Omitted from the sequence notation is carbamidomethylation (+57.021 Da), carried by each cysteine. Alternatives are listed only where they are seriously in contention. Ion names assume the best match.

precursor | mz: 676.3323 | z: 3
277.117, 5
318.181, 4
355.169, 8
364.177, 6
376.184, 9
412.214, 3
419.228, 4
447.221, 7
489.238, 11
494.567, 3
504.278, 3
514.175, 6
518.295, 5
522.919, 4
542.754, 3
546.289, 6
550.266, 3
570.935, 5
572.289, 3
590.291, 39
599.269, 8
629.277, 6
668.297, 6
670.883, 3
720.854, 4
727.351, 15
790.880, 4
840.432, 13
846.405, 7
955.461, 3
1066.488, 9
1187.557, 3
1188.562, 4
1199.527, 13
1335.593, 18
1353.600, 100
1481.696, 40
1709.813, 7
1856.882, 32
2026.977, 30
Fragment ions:
- y4, 489.238
- y5 +T, 590.291
- y6 +H, 727.351
- y6++, 364.177
- y7 +I, 840.432
- y8 +D, 955.461
- y9++ +E, 542.754
- y10 +D, 1199.527
- y12 +PG, 1353.600
- y13 +K, 1481.696
- y14++ +V, 790.880
- y15 +E, 1709.813
- y16 +F, 1856.882
- b3 +AVF, 318.181
- b4 +E, 447.221
- b5 +V, 546.289
- b11, 1187.557
- y5-H2O, 572.289
- y6-H2O++, 355.169
- y7-NH3++, 412.214
- y9-H2O, 1066.488
- y12-H2O, 1335.593
- y12-H2O++, 668.297
- y15-H2O++, 846.405
- a4, 419.228
- a5, 518.295
- prec, 2026.977
- internal FE, 277.117
- internal VFE, 376.184
- internal FEVK, 504.278
- internal PGDED, 514.175
- b11 iso1, 1188.562
Peptide call: AVFEVKPGDEDIHTANER
Probability correct: 99%
PTMs: none
Matched intensity: 92%
Source protein: Argininosuccinate lyase (asl, A0A1S3RHA0)
Position in protein: 78-95
Observed mass: 2025.975 Da
Stretches of unproven order: A1-V2, P7-G8, A15-R18

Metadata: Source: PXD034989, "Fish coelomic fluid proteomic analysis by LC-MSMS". Cleaved with trypsin. Instrument of acquisition: timsTOF Pro.